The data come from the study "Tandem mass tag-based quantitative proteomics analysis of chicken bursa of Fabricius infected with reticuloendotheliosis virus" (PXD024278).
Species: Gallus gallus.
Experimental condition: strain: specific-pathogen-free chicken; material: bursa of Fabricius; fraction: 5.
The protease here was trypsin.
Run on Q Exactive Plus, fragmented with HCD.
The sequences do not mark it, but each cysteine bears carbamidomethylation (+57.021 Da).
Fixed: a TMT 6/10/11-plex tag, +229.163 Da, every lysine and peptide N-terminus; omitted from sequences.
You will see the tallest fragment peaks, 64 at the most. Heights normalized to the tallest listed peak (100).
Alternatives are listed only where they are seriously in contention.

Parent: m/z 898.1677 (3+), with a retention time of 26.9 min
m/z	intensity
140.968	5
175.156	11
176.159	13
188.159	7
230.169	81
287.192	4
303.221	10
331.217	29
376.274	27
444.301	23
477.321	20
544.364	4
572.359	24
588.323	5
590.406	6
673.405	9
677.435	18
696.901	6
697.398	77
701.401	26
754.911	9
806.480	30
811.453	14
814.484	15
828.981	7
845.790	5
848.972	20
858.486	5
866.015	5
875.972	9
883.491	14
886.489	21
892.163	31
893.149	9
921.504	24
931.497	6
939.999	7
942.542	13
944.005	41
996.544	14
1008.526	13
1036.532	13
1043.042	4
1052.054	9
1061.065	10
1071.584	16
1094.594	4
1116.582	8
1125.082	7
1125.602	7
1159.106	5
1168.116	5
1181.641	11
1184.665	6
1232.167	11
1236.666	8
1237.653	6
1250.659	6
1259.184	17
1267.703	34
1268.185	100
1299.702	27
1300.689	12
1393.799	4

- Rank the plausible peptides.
  TLQELQELDKDDESLTK, probability 99%

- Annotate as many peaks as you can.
  230.169 is whole tag | 287.192 is y3-NH3^2+ | 303.221 is a1 | 331.217 is b1 | 376.274 is y1 | 444.301 is b2 | 477.321 is y2 | 544.364 is a3 | 572.359 is b3 | 590.406 is y3 | 673.405 is a4 | 677.435 is y4 | 697.398 is y8^2+ | 701.401 is b4 | 754.911 is y9^2+ | 806.480 is y5 | 811.453 is y10^2+ | 814.484 is b5 | 828.981 is b10^2+ | 875.972 is y11^2+ | 886.489 is b11^2+ | 892.163 is precursor-H2O^3+ | 921.504 is y6 | 931.497 is y12-NH3^2+ | 939.999 is y12^2+ | 942.542 is b6 | 944.005 is b12^2+ | 996.544 is y13^2+ | 1008.526 is b13^2+ | 1036.532 is y7 | 1043.042 is b14-H2O^2+ | 1061.065 is y14^2+ | 1071.584 is b7 | 1116.582 is y15-NH3^2+ | 1159.106 is b16^2+ | 1181.641 is y16^2+ | 1184.665 is b8 | 1299.702 is b9 | 1393.799 is y8

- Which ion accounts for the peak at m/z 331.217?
  The annotation at m/z 331.217 is b1, which stands for the first residue (T), charge 1+.

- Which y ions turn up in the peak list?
  y1, y2, y3, y4, y5, y6, y7, y8, y9, y10, y11, y12, y13, y14 and y16.